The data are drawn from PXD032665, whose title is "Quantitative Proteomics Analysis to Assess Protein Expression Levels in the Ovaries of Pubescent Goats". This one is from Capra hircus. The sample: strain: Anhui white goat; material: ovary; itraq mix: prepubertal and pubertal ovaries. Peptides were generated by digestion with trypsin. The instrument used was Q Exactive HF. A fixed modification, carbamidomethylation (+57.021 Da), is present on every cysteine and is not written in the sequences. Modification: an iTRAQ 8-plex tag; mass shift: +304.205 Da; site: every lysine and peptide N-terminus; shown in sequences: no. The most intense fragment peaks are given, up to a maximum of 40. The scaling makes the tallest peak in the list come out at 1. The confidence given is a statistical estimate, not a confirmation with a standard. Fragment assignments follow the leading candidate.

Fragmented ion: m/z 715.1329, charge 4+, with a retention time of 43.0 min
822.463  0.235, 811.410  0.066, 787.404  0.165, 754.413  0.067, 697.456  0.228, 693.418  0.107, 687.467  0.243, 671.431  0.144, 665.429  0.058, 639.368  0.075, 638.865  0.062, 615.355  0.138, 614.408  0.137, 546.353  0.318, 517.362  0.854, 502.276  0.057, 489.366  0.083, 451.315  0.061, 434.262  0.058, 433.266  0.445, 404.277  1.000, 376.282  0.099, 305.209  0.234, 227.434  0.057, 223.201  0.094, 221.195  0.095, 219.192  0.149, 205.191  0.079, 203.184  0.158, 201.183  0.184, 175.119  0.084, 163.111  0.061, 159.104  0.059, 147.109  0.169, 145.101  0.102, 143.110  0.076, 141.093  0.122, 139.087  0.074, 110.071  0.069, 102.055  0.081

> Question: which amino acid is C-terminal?
That is arginine (R).

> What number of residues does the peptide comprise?
20 residues.

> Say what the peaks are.
  175.119 y1
  502.276 y4
  615.355 y5
  787.404 y7
  638.865 y9++
  811.410 y12++
  433.266 b1
  546.353 b2
  693.418 b3
  822.463 b4
  665.429 a3
  102.055 imm. E
  639.368 y9++ M+1

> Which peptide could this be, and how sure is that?
QLFEIDSVDTEGKGDIQQAR, 99%

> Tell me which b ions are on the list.
b1, b2, b3 and b4.